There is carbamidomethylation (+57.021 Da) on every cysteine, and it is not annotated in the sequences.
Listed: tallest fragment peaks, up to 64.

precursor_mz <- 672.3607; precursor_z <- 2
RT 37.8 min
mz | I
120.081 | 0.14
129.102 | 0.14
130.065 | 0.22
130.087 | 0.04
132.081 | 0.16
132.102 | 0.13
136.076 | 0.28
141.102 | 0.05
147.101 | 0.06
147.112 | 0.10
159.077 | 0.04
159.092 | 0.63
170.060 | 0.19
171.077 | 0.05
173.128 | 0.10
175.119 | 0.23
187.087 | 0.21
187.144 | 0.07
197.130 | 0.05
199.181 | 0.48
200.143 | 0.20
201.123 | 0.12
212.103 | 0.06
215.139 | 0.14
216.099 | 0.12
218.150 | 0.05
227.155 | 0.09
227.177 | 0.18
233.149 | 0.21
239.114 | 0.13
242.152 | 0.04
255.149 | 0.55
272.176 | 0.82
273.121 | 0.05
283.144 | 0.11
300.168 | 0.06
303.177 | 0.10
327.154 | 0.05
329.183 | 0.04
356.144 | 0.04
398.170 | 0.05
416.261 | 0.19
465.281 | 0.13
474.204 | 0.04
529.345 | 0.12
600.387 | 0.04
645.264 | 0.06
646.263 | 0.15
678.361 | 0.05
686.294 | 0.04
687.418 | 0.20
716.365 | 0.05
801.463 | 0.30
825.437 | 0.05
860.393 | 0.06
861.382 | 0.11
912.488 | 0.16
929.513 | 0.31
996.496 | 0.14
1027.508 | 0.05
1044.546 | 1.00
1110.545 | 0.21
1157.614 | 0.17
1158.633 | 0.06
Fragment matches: 175.119 is y1 +R | 303.177 is y2 +Q | 416.261 is y3 +L | 529.345 is y4 +L | 600.387 is y5 +A | 687.418 is y6 +S | 801.463 is y7 +N | 929.513 is y8 +Q | 1044.546 is y9 +D | 1157.614 is y10 +I | 300.168 is b2 +WI | 912.488 is y8-NH3 | 1027.508 is y9-NH3 | 272.176 is a2 | 159.077 is int. SA | 199.181 is int. LL-CO | 227.177 is int. LL | 273.121 is int. NSA | 159.092 is imm W
Likeliest peptide: WIDQNSALLQR
Match probability: 99%
Next best: none
Elemental formula: C59H94N18O18
Calculated monoisotopic mass: 1342.6993 Da
Precursor mass error: +5.6 ppm
Explained intensity: 50%
Peptide ends: one end was not made by the enzyme
Residues whose order the peaks leave open: none

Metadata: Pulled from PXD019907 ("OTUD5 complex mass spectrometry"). Source organism: Homo sapiens. Affinity purification of Flag-tagged OTUD5 from nuclear extracts of a stable Hep3B cell line to identify interacting proteins, in particular E3 ubiquitin ligases. The proteins had been digested by trypsin. Acquired on Q Exactive HF with HCD.